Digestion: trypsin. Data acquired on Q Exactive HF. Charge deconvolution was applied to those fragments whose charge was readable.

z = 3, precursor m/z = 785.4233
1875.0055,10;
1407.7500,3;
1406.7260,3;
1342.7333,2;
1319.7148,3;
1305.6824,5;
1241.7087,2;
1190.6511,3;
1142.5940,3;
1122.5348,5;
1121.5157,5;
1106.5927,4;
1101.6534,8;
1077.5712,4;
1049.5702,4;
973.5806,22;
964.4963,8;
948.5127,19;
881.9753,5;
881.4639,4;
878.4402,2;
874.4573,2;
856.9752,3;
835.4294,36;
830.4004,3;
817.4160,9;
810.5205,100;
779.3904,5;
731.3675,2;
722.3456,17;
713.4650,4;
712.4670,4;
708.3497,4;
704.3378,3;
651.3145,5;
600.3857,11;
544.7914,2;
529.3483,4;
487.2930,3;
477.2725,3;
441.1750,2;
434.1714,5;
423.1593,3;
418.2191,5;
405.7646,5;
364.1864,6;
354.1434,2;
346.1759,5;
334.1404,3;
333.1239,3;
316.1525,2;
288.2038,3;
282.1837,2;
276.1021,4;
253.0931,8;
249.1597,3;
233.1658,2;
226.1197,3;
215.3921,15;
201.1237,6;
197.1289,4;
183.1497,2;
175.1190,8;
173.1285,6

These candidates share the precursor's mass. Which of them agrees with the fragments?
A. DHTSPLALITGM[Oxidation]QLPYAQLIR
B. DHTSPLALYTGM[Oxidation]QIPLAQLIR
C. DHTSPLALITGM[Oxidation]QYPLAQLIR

The answer is C. Matched b and y ions stand at 19 for A, 14 for B and 22 for C.

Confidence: 0.99
Identified fragments: 810.5205 is y7 | 835.4294 is b8 | 973.5806 is y8 | 948.5127 is b9 | 722.3456 is b7 | 600.3857 is y5 | 817.4160 is b8-H2O | 1101.6534 is y9 | 253.0931 is b2 | 175.1190 is y1 | 434.1714 is internal TGM[Oxidation]Q | 1305.6824 is y11 | 405.7646 is y7 2+ | 418.2191 is b8 2+ | 651.3145 is b6 | 529.3483 is y4 | 1049.5702 is b10 | 713.4650 is y6 | 276.1021 is internal M[Oxidation]Q | 1106.5927 is b11 | 1406.7260 is y12 | 333.1239 is internal GM[Oxidation]Q | 423.1593 is b4-H2O | 704.3378 is b7-H2O | 487.2930 is y8 2+ | 288.2038 is y2 | 1241.7087 is y11-CH4SO | 354.1434 is b3 | 441.1750 is b4 | 282.1837 is internal PLA | 544.7914 is b11-H2O 2+